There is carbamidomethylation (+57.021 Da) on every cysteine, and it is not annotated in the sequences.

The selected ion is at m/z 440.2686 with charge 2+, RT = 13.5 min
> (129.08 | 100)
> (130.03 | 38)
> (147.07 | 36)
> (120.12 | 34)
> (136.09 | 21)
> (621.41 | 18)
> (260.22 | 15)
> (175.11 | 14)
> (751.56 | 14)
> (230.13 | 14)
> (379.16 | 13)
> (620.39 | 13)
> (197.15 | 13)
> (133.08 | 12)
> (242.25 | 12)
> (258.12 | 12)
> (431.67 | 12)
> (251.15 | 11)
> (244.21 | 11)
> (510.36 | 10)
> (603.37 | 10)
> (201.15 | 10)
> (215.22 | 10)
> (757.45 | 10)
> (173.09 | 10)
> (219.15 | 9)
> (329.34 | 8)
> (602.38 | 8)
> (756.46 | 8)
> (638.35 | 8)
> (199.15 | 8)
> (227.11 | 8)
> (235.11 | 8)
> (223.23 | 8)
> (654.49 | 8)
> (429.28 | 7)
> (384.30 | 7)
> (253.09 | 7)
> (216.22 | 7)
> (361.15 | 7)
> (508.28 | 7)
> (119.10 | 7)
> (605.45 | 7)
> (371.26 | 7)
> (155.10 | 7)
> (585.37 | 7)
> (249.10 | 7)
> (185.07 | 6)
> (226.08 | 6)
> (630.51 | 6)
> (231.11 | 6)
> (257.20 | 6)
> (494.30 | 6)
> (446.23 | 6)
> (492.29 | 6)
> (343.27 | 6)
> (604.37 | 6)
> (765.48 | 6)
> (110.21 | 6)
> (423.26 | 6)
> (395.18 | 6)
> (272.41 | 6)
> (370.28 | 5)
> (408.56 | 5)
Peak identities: 147.07 -> y1, 260.22 -> y2, 423.26 -> y3, 510.36 -> y4, 638.35 -> y5, 751.56 -> y6, 242.25 -> b2, 370.28 -> b3, 620.39 -> b5, 129.08 -> y1-H2O, 492.29 -> y4-H2O, 621.41 -> y5-NH3, 602.38 -> b5-H2O, 603.37 -> b5-NH3, 429.28 -> a4, 136.09 -> imm Y
Likeliest peptide: KIQSYIK
Confidence: confident
Could also be: -
Modified residues: none | Chemical formula: C41H70N10O11 | Error: +0.1 ppm | Bond coverage: 6 of 6 | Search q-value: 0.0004 | Protein match: Large ribosomal subunit protein uL11 (rplK, P57150) | Precursor neutral mass: 878.523 Da | Residues the ladder does not order: none

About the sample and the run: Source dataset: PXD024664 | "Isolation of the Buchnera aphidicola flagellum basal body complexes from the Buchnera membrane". The sample was sourced from Buchnera aphidicola str. APS (Acyrthosiphon pisum). The sample: strain: APS (symbiont of Acyrthosiphon pisum); material: Buchnera cells isolated from pea aphids; host: Acyrthosiphon pisum line LSR1, 4th instar. Enzymatic digestion was performed using trypsin. MS instrument: Orbitrap Fusion. Fragment masses are of low resolution, good to about 0.5 m/z.